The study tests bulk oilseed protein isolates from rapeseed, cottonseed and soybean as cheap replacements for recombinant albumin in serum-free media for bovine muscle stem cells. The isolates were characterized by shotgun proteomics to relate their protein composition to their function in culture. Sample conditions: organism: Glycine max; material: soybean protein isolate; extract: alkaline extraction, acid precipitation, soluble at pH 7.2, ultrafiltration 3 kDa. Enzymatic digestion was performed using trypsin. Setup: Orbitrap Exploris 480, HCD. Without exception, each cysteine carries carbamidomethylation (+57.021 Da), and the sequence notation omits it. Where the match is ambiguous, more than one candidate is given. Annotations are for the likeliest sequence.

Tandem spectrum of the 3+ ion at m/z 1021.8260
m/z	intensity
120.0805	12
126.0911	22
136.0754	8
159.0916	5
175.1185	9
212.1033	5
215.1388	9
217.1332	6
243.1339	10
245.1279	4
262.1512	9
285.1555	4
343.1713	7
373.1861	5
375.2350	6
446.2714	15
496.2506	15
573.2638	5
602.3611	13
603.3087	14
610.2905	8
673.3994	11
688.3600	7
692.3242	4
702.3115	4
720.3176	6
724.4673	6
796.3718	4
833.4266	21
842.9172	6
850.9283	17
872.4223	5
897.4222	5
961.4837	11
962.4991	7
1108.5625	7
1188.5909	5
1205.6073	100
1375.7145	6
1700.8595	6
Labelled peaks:
ion	m/z
y1+ +R	175.1185
y2+ +S	262.1512
y3+ +L	375.2350
y4+ +A	446.2714
y6+ +GV	602.3611
y7+ +A	673.3994
y8+ +C	833.4266
y9+ +Q	961.4837
y10+ +F	1108.5625
y11+ +P	1205.6073
y11++	603.3087
y12+ +K[Acetyl]	1375.7145
y12++	688.3600
y15+ +PNN	1700.8595
y15++	850.9283
b2+ +IE	243.1339
b7+	720.3176
y11-NH3+	1188.5909
b7-H2O+	702.3115
a2+	215.1388
a7+	692.3242
int. NP	212.1033
int. PF-CO	217.1332
int. PF	245.1279
int. NK[Acetyl]	285.1555
int. PFQ	373.1861
int. PNNK[Acetyl]	496.2506
F immonium	120.0805
K(ac)-NH3 immonium	126.0911
W immonium	159.0916
Candidates, best first:
#1 IESEGGFIETWNPNNK[Acetyl]PFQCAGVALSR - 0.90
Modified residues: acetylation on K16
Mass error: +0.2 ppm
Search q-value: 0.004
Order not shown by the fragments: I1-E2, S3-F7, I8-N12, P13-N15, G22-V23